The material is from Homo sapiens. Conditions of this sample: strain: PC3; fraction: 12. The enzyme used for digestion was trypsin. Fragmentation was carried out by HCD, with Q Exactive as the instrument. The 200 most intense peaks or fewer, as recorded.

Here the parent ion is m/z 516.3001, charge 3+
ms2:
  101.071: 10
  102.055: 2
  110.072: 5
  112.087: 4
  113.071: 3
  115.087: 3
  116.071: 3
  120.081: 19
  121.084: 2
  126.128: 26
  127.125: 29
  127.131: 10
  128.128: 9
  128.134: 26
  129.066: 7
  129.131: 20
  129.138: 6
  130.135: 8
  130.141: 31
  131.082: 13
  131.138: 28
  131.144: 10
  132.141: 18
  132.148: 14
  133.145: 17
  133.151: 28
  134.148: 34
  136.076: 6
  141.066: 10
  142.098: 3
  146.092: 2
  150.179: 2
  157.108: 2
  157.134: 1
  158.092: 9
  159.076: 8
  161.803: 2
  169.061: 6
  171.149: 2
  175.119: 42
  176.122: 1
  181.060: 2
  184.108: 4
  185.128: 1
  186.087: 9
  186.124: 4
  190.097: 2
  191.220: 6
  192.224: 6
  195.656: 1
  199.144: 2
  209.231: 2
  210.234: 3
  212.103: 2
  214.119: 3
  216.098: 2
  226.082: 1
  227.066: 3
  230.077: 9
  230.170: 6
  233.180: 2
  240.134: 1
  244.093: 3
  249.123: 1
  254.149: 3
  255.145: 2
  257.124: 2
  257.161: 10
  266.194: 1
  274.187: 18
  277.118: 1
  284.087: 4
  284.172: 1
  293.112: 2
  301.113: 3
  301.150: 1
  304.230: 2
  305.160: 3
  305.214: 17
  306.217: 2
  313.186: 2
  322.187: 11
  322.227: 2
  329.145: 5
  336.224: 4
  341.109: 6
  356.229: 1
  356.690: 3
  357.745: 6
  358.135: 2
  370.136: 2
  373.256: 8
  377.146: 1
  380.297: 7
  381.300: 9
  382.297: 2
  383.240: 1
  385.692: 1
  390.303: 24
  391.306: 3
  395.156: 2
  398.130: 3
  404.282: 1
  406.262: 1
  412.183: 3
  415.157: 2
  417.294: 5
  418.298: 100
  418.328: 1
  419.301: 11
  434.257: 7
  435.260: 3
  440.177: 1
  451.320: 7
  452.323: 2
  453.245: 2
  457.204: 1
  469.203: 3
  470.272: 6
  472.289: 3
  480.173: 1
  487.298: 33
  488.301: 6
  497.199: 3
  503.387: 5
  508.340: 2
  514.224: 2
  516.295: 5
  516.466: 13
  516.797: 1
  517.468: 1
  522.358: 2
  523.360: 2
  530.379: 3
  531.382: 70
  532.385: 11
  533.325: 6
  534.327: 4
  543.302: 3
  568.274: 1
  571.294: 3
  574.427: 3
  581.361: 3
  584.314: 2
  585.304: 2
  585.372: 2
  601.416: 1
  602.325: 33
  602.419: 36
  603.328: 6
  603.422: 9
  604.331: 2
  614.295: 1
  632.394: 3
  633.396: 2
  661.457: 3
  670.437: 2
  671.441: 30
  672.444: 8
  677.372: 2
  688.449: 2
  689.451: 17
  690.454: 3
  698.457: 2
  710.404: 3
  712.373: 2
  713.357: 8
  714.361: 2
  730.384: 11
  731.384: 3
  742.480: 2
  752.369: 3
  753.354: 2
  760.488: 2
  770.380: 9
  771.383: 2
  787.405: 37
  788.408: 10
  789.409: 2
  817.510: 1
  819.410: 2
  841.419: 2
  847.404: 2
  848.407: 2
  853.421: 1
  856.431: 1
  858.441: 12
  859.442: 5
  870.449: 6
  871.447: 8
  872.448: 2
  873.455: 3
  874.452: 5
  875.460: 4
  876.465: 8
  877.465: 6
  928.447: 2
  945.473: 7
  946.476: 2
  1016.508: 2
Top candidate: [TMTpro]-LLASAGQDNVVR (prob. 99%)
Modified residues: a TMTpro tag on the N-terminus; Intensity explained: 75%; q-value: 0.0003; Source protein: WD repeat-containing protein 44 (WDR44, Q5JSH3); Location: 525-536; Taxon: Homo sapiens; Measured neutral mass: 1545.878 Da
Explained peaks:
- y1, 175.119
- y2, 274.187
- y3, 373.256
- y4, 487.298
- y5, 602.325
- y6, 730.384
- y7, 787.405
- y8, 858.441
- y9, 945.473
- y10, 1016.508
- b1, 418.298
- b2, 531.382
- b3, 602.419
- b4, 689.451
- b5, 760.488
- b6, 817.510
- y1-18, 157.108
- y1-17, 158.092
- y2-17, 257.161
- y3-17, 356.229
- y4-17, 470.272
- y5-18, 584.314
- y5-17, 585.304
- y6-18, 712.373
- y6-17, 713.357
- y6-18^2, 356.690
- y7-17, 770.380
- y7-17^2, 385.692
- y8-17, 841.419
- y9-17, 928.447
- b4-18, 671.441
- b5-18, 742.480
- a1, 390.303
- a2, 503.387
- a3, 574.427
- a4, 661.457
- internal-AG, 129.066
- internal-AS-28, 131.082
- internal-AS-18, 141.066
- internal-LA-28, 157.134
- internal-AS, 159.076
- internal-VV-28, 171.149
- internal-LA, 185.128
- internal-GQ, 186.087
- internal-NV-28, 186.124
- internal-VV, 199.144
- internal-NV, 214.119
- internal-SAG, 216.098
- internal-DN, 230.077
- internal-QD, 244.093
- internal-AGQ, 257.124
- internal-GQD, 301.113
- internal-NVV, 313.186
- internal-DNV, 329.145
- internal-QDN, 358.135
- internal-GQDN, 415.157
- internal-QDNV, 457.204
- imm Q, 101.071
- imm R-17, 112.087
- intact tag, 305.214
- tag reporter, 126.128
- tag reporter, 127.125
- tag reporter, 127.131
- tag reporter, 128.128
- tag reporter, 128.134
- tag reporter, 129.131
- tag reporter, 129.138
- tag reporter, 130.135
- tag reporter, 130.141
- tag reporter, 131.138
- tag reporter, 131.144
- tag reporter, 132.141
- tag reporter, 132.148
- tag reporter, 133.145
- tag reporter, 133.151
- tag reporter, 134.148
- y1 isotope, 176.122
- intact tag isotope, 306.217
- a1 isotope, 391.306
- b1 isotope, 419.301
- y4 isotope, 488.301
- b2 isotope, 532.385
- y5 isotope, 603.328
- b3 isotope, 603.422
- y5 2nd isotope, 604.331
- b4-18 isotope, 672.444
- b4 isotope, 690.454
- y6-17 isotope, 714.361
- y6 isotope, 731.384
- y7-17 isotope, 771.383
- y7 isotope, 788.408
- y7 2nd isotope, 789.409
- y8 isotope, 859.442
- y9 isotope, 946.476